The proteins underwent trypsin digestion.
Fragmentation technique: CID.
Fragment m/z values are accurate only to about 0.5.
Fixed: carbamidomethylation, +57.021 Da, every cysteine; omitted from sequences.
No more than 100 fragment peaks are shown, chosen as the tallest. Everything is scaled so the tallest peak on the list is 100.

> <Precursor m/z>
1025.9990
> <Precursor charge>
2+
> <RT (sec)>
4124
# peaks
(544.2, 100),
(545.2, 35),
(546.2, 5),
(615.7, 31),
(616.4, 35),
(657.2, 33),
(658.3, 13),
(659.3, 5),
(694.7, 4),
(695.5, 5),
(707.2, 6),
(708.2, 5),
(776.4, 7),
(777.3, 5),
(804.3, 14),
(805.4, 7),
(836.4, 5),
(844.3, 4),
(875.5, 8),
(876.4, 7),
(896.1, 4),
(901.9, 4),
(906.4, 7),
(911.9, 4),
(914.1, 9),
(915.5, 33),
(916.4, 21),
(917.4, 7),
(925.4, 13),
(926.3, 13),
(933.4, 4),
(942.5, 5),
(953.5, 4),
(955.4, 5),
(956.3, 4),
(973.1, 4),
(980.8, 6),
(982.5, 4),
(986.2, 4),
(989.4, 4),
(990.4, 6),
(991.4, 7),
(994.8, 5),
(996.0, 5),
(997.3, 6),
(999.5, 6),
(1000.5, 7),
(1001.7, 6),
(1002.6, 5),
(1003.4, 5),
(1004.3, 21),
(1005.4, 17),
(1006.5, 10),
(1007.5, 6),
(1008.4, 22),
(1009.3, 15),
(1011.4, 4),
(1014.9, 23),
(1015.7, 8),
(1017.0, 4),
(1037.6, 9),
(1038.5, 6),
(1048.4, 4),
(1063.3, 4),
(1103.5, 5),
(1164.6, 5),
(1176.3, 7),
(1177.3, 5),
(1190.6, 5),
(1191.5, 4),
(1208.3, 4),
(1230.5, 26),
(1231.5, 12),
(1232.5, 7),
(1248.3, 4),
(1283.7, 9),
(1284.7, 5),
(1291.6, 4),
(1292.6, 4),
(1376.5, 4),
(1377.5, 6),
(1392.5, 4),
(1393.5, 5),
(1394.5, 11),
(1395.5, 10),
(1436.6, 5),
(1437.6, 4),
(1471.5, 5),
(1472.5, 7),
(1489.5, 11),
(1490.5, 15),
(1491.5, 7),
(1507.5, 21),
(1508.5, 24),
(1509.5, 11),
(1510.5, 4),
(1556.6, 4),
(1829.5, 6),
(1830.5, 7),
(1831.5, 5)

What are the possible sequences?
  FAGGYYTTSVEAFIPNTGR | confident, 99%

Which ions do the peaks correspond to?
544.2 is y5+ | 545.2 is y5+ isotope | 657.2 is y6+ | 658.3 is y6+ isotope | 804.3 is y7+ | 805.4 is y7+ isotope | 875.5 is y8+ | 1004.3 is y9+ | 1005.4 is y9+ isotope | 1103.5 is y10+ | 1176.3 is b11+ | 1177.3 is b11+ isotope | 1190.6 is y11+ | 1191.5 is y11+ isotope | 1230.5 is b12-NH3+ | 1231.5 is b12-NH3+ isotope | 1291.6 is y12+ | 1376.5 is b13-H2O+ | 1392.5 is y13+ | 1394.5 is b13+ | 1395.5 is b13+ isotope | 1489.5 is b14-H2O+ | 1507.5 is b14+ | 1508.5 is b14+ isotope

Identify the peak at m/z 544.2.
That's y5+ at m/z 544.2, in other words the last 5 residues (PNTGR), charge 1+.